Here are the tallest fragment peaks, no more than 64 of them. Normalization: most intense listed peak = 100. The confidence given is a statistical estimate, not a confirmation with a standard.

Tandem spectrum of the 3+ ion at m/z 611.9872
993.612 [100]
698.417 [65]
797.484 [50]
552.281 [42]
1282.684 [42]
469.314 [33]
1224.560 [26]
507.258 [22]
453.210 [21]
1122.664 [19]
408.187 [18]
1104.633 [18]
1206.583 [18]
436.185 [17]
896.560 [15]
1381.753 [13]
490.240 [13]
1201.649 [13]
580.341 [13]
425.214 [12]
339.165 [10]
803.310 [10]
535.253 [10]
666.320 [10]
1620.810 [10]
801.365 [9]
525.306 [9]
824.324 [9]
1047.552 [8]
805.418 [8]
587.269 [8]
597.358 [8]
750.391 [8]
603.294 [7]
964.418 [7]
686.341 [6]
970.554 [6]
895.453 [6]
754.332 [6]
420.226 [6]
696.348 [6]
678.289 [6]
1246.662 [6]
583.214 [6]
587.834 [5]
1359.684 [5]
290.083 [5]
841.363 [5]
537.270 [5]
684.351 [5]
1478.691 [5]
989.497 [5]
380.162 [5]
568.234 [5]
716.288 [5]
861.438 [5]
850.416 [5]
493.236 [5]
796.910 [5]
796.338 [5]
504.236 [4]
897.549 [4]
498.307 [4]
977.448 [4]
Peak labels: 290.083: internal-C[Carbamidomethyl]E | 339.165: b3 | 425.214: a4 | 436.185: b4-NH3 | 453.210: b4 | 469.314: y4 | 525.306: internal-PVVTQ | 535.253: b5-NH3 | 552.281: b5 | 580.341: y5-NH3 | 698.417: y6 | 796.910: y14-NH3(2+) | 797.484: y7 | 805.418: y14(2+) | 824.324: b7-NH3 | 841.363: b7 | 896.560: y8 | 993.612: y9 | 1104.633: y10-H2O | 1122.664: y10 | 1282.684: y11 | 1381.753: y12
Best match: [Glu->pyro-Glu]-ELNNVC[Carbamidomethyl]EPVVTQPKPK (moderate)
Precursor neutral mass: 1832.940 Da

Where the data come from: Source species: Mus musculus. Conditions of this sample: extract: BONCAT-labelled protein enrichment (DBCO beads). Digestion was done with trypsin. Mass spectrometer: timsTOF Pro.